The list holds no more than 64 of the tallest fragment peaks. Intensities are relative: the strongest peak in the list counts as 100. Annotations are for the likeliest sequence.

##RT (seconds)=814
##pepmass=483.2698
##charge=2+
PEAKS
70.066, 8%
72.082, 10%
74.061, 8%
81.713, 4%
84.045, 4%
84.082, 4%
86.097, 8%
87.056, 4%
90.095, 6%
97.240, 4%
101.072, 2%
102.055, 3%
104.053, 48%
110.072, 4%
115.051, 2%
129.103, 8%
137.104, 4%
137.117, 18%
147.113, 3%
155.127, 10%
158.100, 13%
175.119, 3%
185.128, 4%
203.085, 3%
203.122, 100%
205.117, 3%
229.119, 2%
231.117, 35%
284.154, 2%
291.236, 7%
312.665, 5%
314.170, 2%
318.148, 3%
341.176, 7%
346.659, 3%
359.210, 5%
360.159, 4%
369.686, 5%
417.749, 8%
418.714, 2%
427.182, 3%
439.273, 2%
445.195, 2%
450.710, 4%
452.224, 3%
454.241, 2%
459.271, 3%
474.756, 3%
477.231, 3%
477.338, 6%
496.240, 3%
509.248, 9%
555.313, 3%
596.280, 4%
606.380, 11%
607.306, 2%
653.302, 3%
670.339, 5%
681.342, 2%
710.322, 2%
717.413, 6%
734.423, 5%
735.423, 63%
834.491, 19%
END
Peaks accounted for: y_1 +K[+8.0142] 155.13, y_2 +K[+8.0142] 291.24, y_4 +SV 477.34, y_5 +E 606.38, y_6 +E 735.42, y_7 +V 834.49, y_7 2+ 417.75, b_2 +MV 231.12, b_3 +E 360.16, y_1-H2O 137.12, y_6-H2O 717.41, y_6-H2O 2+ 359.21, a_2 203.12, p-NH3 2+ 474.76, int(VE) 229.12, int(VEES) 445.20, imm V 72.08, imm E-H2O 84.05, imm E 102.06, imm M 104.05
Best match: MVEESVK[+8.0142]K[+8.0142]
Confidence: 99%
Modified residues: a heavy SILAC label on K7 and a heavy SILAC label on K8; Elemental formula: C28[13C]12H72N6[15N]4O14S; Mass error: +1.7 ppm; Bonds covered: 6 of 7; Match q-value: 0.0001; Order taken from the database: S5-V6

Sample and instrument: The sample originates from Drosophila melanogaster. Sample details: strain: S2R+; material: cells; silac mix: Hakai knockdown (heavy) vs lacZ control knockdown (light), forward. For digestion, trypsin was used. Peptides were fragmented with HCD and the spectra were recorded on Q Exactive Plus.